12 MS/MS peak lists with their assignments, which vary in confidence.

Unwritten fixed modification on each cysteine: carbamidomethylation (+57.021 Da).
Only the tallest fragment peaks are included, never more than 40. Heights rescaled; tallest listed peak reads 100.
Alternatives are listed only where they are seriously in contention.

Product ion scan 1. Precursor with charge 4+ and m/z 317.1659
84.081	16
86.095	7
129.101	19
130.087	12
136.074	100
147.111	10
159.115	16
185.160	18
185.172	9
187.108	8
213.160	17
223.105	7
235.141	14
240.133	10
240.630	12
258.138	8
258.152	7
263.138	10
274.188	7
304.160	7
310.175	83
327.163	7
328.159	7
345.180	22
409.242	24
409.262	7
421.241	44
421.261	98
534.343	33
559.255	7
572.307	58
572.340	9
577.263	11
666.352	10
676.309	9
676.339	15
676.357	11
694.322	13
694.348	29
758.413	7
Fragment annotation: y_1 at 147.111; y_2 at 310.175; y_3 at 409.242; y_4 at 572.307; y_6 at 758.413; b_3 at 345.180; b_6 at 694.348; y_1-H2O at 129.101; y_1-NH3 at 130.087; b_2-H2O at 240.133; b_3-H2O at 327.163; b_5-H2O at 577.263; b_6-H2O at 676.339; int SV at 187.108; int VY-CO at 235.141; int VY at 263.138; imm(K-NH3) at 84.081; imm(Y) at 136.074
Proposed peptide: KESYSVYVYK
Posterior probability: 99%

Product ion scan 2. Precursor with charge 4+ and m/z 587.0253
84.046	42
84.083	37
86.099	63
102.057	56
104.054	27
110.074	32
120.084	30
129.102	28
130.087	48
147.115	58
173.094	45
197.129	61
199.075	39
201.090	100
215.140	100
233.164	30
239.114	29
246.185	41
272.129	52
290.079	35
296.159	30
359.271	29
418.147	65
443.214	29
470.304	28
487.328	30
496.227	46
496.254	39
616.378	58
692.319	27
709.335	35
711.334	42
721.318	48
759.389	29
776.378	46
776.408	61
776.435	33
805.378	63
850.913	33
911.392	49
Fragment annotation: y_1 at 147.115; y_2 at 246.185; y_3 at 359.271; y_4 at 487.328; y_5 at 616.378; y_6 at 776.408; y_15++ at 850.913; y_1-H2O at 129.102; y_1-NH3 at 130.087; y_4-NH3 at 470.304; y_6-NH3 at 759.389; a_1 at 102.057; a_2 at 215.140; int AEA at 272.129; int CEQ at 418.147; imm(E-H2O) at 84.046; imm(K-NH3) at 84.083; imm(L/I) at 86.099; imm(M) at 104.054; imm(H) at 110.074
Proposed peptide: ELAEAMAAQHTAESECEQLVK
Posterior probability: 90%

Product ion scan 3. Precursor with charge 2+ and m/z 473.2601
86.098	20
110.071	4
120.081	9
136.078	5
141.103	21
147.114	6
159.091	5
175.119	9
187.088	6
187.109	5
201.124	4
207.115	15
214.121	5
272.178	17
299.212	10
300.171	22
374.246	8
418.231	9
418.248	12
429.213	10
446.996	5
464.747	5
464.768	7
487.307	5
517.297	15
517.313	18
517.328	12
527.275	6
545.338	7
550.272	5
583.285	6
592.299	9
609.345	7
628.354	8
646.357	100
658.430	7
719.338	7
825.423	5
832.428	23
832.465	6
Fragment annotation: y_1 at 175.119; y_4 at 418.248; y_5 at 517.313; y_6 at 646.357; y_7 at 832.428; b_2 at 300.171; b_3 at 429.213; y_6-H2O at 628.354; a_2 at 272.178; prec-NH3++ at 464.747; imm(L/I) at 86.098; imm(W) at 159.091
Proposed peptide: LWEVATAR
Posterior probability: 99%

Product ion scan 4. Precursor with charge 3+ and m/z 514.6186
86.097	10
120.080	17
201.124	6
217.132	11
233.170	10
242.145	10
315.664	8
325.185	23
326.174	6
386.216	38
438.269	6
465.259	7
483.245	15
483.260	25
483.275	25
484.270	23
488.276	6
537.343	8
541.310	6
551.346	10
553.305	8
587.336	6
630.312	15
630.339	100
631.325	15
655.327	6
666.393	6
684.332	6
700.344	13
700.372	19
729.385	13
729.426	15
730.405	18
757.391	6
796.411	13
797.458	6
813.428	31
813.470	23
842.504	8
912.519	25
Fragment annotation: y_4 at 386.216; y_5 at 483.260; y_6 at 630.339; y_8 at 842.504; b_6 at 700.372; b_8 at 912.519; b_7-NH3 at 796.411; int DPI at 326.174; int PINLV at 537.343; imm(L/I) at 86.097; imm(F) at 120.080
Proposed peptide: LFDPINLVFPPGGR
Posterior probability: 90%

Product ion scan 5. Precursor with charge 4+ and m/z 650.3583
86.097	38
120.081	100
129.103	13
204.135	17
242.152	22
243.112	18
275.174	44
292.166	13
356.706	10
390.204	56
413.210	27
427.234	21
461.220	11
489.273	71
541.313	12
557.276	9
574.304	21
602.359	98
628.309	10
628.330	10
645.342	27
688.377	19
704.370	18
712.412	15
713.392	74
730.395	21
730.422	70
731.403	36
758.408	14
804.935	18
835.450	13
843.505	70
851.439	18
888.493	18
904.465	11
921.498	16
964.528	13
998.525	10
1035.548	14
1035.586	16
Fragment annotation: y_2 at 204.135; y_3 at 275.174; y_4 at 390.204; y_5 at 489.273; y_6 at 602.359; y_7 at 730.422; y_8 at 843.505; b_4 at 427.234; b_5 at 574.304; b_6 at 645.342; b_8 at 921.498; b_13++ at 731.403; b_14++ at 804.935; y_1-H2O at 129.103; y_7-H2O at 712.412; y_7-NH3 at 713.392; y_7-H2O++ at 356.706; b_5-NH3 at 557.276; b_6-NH3 at 628.309; b_8-NH3 at 904.465; int LQ at 242.152; int NQ at 243.112; int PVTD at 413.210; int ANQF at 461.220; imm(L/I) at 86.097; imm(F) at 120.081
Proposed peptide: LANQFAIYKPVTDFFLQLVDAGK
Posterior probability: 99%

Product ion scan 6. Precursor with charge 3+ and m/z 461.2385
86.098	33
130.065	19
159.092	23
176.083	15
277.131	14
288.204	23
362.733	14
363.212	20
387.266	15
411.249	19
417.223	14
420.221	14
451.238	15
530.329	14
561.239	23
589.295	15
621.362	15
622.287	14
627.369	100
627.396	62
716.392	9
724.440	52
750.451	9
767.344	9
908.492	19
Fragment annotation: y_2 at 288.204; y_4 at 530.329; y_6 at 724.440; y_7++ at 411.249; b_5 at 561.239; imm(L/I) at 86.098; imm(W) at 159.092
Proposed peptide: ESAWSPPPIEIR
Posterior probability: 90%

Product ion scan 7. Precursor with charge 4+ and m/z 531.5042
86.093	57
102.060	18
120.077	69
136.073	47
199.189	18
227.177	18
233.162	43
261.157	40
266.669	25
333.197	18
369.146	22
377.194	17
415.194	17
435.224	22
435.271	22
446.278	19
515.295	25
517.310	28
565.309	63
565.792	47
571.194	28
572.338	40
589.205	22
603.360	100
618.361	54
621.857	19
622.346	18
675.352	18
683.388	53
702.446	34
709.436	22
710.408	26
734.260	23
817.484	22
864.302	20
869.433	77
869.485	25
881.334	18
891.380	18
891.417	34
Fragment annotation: y_7 at 869.433; y_7++ at 435.224; y_9++ at 565.309; b_5 at 589.205; b_3-H2O at 369.146; b_5-H2O at 571.194; b_6-H2O at 734.260; b_7-NH3 at 864.302; imm(Y) at 136.073
Proposed peptide: QEEDSYEIFICHANVIR
Posterior probability: 60%
Next best: another sequence or form (40%)

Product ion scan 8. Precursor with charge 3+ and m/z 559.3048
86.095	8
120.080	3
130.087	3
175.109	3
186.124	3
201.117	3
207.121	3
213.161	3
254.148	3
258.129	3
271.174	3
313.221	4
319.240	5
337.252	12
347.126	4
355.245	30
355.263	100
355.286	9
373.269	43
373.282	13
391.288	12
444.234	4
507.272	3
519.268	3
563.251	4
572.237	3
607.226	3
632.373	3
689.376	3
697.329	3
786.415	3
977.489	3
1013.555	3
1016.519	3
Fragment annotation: y_4 at 519.268; y_6 at 689.376; y_10 at 1013.555; y_10++ at 507.272; imm(L/I) at 86.095
Proposed peptide: QPLLGPGLGPGLGASWR
Posterior probability: 60%
Next best: another sequence or form (40%)

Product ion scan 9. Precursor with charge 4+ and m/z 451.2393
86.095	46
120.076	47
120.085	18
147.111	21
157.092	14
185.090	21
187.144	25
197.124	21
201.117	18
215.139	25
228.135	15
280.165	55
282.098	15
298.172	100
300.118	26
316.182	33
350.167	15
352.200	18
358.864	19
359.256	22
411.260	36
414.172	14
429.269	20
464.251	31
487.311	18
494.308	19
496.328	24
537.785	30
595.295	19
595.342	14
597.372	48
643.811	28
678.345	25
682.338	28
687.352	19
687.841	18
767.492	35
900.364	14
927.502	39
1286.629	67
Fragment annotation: y_1 at 147.111; y_4 at 496.328; y_5 at 597.372; y_7 at 767.492; y_8 at 927.502; y_8++ at 464.251; y_9++ at 537.785; y_9+++ at 358.864; y_10++ at 595.295; y_12++ at 687.352; b_2 at 215.139; b_3 at 316.182; b_4 at 429.269; y_12-H2O++ at 678.345; b_3-H2O at 298.172; b_4-H2O at 411.260; b_6-H2O at 595.342; a_2 at 187.144; int PS at 185.090; int PSD at 300.118; imm(L/I) at 86.095
Proposed peptide: LTTLPSDFCGLTHLVK
Posterior probability: 99%

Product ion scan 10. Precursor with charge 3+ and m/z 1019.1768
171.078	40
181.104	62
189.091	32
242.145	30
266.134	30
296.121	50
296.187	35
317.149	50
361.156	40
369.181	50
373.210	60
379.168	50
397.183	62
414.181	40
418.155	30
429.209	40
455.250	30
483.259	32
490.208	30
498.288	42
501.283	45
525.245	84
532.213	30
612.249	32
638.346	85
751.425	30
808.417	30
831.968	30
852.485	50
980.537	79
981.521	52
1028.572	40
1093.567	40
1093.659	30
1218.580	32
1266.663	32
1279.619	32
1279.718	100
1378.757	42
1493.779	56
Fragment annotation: y_4 at 501.283; y_5 at 638.346; y_6 at 751.425; y_7 at 852.485; y_8 at 980.537; y_10 at 1279.718; y_11 at 1378.757; y_14++ at 831.968; b_3 at 296.121; b_4 at 397.183; b_5 at 525.245; y_4-H2O at 483.259; b_4-H2O at 379.168; a_4 at 369.181; int STQ at 317.149
Proposed peptide: (pyro)-QPSTQSDTYSMLALGNVWLQTLHQPTR
Posterior probability: 90%

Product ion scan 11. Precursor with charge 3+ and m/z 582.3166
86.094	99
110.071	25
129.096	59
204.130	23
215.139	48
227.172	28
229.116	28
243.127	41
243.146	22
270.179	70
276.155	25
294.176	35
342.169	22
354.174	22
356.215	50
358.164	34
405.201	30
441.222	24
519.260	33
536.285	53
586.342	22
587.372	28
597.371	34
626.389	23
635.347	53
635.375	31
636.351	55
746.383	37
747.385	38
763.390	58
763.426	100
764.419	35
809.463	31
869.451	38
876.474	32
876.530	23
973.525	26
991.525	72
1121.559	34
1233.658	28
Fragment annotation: y_2 at 294.176; y_4 at 536.285; y_5 at 635.347; y_7 at 876.474; y_8 at 991.525; y_10 at 1233.658; b_3 at 270.179; b_8 at 869.451; y_4-NH3 at 519.260; y_6-NH3 at 746.383; y_8-H2O at 973.525; int LLE at 356.215; imm(L/I) at 86.094
Proposed peptide: GVLLEIEDLQVNQFK
Posterior probability: 99%

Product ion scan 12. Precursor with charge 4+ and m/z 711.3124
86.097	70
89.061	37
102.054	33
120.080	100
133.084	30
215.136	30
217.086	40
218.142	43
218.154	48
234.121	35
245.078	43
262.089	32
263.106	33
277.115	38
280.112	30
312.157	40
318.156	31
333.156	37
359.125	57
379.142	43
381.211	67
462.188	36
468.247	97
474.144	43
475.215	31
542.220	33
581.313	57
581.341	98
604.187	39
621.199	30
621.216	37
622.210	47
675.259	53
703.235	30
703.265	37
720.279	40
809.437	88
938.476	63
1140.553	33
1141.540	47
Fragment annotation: y_2 at 218.154; y_3 at 381.211; y_4 at 468.247; y_5 at 581.341; y_7 at 809.437; y_8 at 938.476; y_10 at 1140.553; b_2 at 263.106; b_5 at 621.216; b_6 at 720.279; b_5-NH3 at 604.187; b_6-NH3 at 703.265; int DE at 245.078; int TC at 262.089; int FAN at 333.156; int CFA at 379.142; int DEND at 474.144; imm(L/I) at 86.097; imm(F) at 120.080
Proposed peptide: FDENDVITCFANFESDEVELSYAK
Posterior probability: 90%

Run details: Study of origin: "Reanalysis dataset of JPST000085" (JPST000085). Organism(s): Homo sapiens. Deep single-shot proteome profiling of a human induced pluripotent stem cell line using a two-meter monolithic silica C18 capillary column without prefractionation. There are no experimental groups; runs appear to be repeated analyses of three samples. Protease used: trypsin. Instrument of acquisition: TripleTOF 5600.